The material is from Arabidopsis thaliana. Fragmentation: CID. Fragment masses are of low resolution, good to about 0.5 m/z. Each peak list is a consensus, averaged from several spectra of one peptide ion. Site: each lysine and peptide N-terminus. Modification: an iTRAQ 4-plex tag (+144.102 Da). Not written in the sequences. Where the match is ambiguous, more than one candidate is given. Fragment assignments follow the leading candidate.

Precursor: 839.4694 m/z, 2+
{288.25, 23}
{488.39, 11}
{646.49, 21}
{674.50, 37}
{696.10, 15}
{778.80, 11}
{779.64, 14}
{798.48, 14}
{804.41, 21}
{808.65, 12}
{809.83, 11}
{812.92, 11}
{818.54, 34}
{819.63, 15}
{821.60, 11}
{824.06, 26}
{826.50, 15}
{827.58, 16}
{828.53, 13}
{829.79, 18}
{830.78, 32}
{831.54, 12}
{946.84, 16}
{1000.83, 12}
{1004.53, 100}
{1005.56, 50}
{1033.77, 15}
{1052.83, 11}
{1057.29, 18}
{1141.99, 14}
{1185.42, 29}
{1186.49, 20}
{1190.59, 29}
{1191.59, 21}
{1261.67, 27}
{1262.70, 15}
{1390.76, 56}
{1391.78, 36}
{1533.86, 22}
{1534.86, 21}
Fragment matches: y2 = 288.25, y8 = 1004.53, y9 = 1190.59, y10 = 1261.67, b2 = 488.39, b3 = 674.50, b6 = 1033.77, b9 = 1390.76, b9 2+ = 696.10, a3 = 646.49, prec-H2O 2+ = 830.78, y8 isotope = 1005.56, y9 isotope = 1191.59, y10 isotope = 1262.70, b9 isotope = 1391.78
Possible peptides:
- KAWPYVQNDLR, probability 99%
Elemental formula: C72[13C]6H120N20[15N]2O19
Monoisotopic mass: 1676.9242 Da
Intensity explained: 54%
Bond coverage: 5 of 10
Order not fixed by the main ion series: P4-V6, Q7-D9, L10-R11